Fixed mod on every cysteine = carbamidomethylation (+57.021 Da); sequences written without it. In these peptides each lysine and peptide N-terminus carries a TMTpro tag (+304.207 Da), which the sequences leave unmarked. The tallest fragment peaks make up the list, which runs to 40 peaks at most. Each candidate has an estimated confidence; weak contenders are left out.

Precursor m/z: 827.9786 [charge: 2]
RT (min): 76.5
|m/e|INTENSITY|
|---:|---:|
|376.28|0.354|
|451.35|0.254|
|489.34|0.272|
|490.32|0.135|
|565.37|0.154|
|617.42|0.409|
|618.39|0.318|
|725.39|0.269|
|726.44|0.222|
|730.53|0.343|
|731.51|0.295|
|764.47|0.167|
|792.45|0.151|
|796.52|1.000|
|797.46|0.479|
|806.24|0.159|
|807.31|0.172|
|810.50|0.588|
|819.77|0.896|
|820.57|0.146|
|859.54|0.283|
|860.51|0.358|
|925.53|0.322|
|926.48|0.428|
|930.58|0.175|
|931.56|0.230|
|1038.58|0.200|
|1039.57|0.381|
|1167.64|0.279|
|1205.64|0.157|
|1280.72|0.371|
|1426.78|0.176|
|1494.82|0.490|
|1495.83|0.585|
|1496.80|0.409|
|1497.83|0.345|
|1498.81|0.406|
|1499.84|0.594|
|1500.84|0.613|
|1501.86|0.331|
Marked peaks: y1 +K 451.35; y2 +N 565.37; y3 +C 725.39; y4 +A 796.52; y5 +E 925.53; y6 +I 1038.58; b1 +A 376.28; b2 +L 489.34; b3 +Q 617.42; b4 +I 730.53; b5 +E 859.54; b6 +A 930.58; y4 M+1 797.46
Possible sequences:
* ALQIEACNK (high)
Formula: C59[13C]14H125N15[15N]4O21S
Error: +3.5 ppm
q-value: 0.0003
Protein match: Reversion-inducing-cysteine-rich protein with kazal motifs (Reck, A0A8I5ZRL0)
Organism: Rattus norvegicus
Measured neutral mass: 1653.943 Da

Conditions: Species: Rattus norvegicus. Tissue lysed, trypsin digested, TMTpro 16-plex labelled and pooled; high pH reversed-phase fractionation (20 fractions) or TiO2/FeNTA phosphopeptide enrichment; nano-LC Orbitrap Fusion Lumos, SPS-MS3. Recorded for this sample: strain: Sprague Dawley; material: supraoptic nucleus (neuronal cell bodies); group: treatments mixed within TMT plex: control and 48 h water deprivation; fraction: 12. The protein sample was treated with trypsin for digestion. Run on Orbitrap Fusion Lumos, fragmented with CID. Fragment m/z values are accurate only to about 0.5.